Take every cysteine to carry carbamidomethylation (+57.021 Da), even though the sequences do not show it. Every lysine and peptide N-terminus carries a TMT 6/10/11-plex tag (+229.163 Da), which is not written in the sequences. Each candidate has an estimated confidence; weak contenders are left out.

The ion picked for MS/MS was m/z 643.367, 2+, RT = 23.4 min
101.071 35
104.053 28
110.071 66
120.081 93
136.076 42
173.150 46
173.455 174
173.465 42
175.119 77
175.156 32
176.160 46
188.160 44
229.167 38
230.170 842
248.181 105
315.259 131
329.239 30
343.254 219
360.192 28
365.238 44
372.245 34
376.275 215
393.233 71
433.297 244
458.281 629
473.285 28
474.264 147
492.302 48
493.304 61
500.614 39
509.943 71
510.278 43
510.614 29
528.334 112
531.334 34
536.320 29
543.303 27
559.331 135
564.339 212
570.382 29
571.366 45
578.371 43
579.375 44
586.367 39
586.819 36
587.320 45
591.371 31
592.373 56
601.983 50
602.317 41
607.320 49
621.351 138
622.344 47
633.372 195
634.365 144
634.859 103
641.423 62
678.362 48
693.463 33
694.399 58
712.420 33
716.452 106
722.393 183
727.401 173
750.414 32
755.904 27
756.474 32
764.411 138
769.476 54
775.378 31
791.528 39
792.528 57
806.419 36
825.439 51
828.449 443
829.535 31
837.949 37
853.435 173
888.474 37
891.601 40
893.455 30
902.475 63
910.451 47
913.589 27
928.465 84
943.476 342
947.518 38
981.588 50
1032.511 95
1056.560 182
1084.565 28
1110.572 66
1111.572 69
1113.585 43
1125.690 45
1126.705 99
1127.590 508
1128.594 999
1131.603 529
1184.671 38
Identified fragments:
| m/z | ion |
|---|---|
| 376.275 | y1+ |
| 433.297 | y2+ |
| 564.339 | y3+ |
| 727.401 | y4+ |
| 828.449 | y5+ |
| 943.476 | y6+ |
| 343.254 | b1+ |
| 458.281 | b2+ |
| 559.331 | b3+ |
| 722.393 | b4+ |
| 853.435 | b5+ |
| 910.451 | b6+ |
| 315.259 | a1+ |
| 531.334 | a3+ |
| 694.399 | a4+ |
| 825.439 | a5+ |
| 634.365 | precursor-H2O++ |
| 104.053 | immonium M |
| 136.076 | immonium Y |
| 230.170 | cleaved tag |
Proposed sequence: LDTYMGK
Match probability: 99%
Formula: C52[13C]8H98N10[15N]2O16S
Matched intensity: 40%
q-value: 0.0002
Observed mass: 1284.719 Da
Residues the ladder does not order: none

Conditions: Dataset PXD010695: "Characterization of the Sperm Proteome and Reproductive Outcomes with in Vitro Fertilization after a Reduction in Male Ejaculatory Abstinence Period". Source organism: Homo sapiens. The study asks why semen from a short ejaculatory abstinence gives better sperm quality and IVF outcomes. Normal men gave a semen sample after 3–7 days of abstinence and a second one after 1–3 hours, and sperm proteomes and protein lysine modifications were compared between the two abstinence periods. Sample details: material: sperm from semen; clinical group: normal. Protein digestion was performed with trypsin. Measured on Orbitrap Fusion (HCD).